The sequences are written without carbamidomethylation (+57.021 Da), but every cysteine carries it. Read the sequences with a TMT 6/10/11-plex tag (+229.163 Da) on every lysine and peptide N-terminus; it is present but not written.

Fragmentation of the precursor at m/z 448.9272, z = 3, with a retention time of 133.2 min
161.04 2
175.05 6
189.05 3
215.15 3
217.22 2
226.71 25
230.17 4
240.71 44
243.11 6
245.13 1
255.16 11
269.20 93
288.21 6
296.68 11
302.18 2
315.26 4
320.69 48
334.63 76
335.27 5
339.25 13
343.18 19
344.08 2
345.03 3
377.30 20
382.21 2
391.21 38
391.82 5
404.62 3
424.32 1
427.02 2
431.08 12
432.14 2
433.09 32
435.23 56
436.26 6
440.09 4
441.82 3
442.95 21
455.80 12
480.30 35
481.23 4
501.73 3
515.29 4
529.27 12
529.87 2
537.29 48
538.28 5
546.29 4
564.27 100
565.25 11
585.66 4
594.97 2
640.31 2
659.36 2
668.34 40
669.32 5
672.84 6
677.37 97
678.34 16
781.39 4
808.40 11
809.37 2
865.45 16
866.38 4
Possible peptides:
  LHGMLEFLR: confident
Mods: only the fixed ones; Precursor mass error: +0.8 ppm; Share of listed intensity explained: 81%; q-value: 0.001; Observed mass: 1343.760 Da; Stretches of unproven order: none
Fragment ions: y1 = 175.05, b2^2 = 240.71, b3^2 = 269.20, y2 = 288.21, a1 = 315.26, b4^2 = 334.63, y5^2 = 339.25, b1 = 343.18, b5^2 = 391.21, y6^2 = 404.62, y7^2 = 433.09, y3 = 435.23, y3 isotope = 436.26, parent-H2O^3 = 442.95, b6^2 = 455.80, b2 = 480.30, b2 isotope = 481.23, y8^2 = 501.73, b7^2 = 529.27, b3 = 537.29, b3 isotope = 538.28, y4-H2O = 546.29, y4 = 564.27, y4 isotope = 565.25, b4 = 668.34, b4 isotope = 669.32, y5 = 677.37, y5 isotope = 678.34, b5 = 781.39, y6 = 808.40, y6 isotope = 809.37, y7 = 865.45, y7 isotope = 866.38

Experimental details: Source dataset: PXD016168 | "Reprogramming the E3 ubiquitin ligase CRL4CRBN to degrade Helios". Biological source: Homo sapiens. Digest: trypsin. Fragmentation: CID; instrument: Orbitrap Fusion Lumos. Low-resolution MS/MS; allow 0.5 m/z on fragment masses.